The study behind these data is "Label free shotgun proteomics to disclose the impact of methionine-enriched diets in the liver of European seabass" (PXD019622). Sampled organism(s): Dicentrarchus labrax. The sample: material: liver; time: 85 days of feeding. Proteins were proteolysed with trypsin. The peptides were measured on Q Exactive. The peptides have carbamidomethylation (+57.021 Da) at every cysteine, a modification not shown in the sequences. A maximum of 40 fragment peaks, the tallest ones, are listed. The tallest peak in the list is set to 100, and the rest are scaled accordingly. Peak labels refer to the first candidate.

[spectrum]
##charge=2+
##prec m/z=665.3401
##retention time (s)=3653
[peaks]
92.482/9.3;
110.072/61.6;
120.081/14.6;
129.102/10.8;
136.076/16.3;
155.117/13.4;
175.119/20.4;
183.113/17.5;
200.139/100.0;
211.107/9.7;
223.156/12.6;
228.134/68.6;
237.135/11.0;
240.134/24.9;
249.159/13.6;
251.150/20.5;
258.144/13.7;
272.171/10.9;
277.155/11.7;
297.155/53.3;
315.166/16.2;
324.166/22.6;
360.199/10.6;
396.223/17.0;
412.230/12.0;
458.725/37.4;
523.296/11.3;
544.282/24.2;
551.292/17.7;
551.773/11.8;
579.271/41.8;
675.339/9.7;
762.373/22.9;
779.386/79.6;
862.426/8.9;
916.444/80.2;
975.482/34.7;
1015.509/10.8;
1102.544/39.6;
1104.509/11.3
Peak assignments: y1 175.119 | y4 579.271 | y6 779.386 | y7 916.444 | y7++ 458.725 | y8 1015.509 | y9 1102.544 | y9++ 551.773 | b2 228.134 | b3 315.166 | b5 551.292 | b2-NH3 211.107 | b3-H2O 297.155 | b4-H2O 396.223 | a2 200.139 | a5 523.296 | int. HL-CO 223.156 | int. VH 237.135 | int. HL 251.150 | int. SVH 324.166 | immonium H 110.072 | immonium F 120.081
Potential peptides:
#1 NISVHLSPCFR | 99%
PTMs: only the fixed ones | Formula: C58H92N18O16S | Calculated monoisotopic mass: 1328.6659 Da | Matched intensity: 73% | Backbone bonds with an ion: 6 of 10 | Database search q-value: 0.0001 | Order not shown by the fragments: N1-I2, L6-S7, P8-F10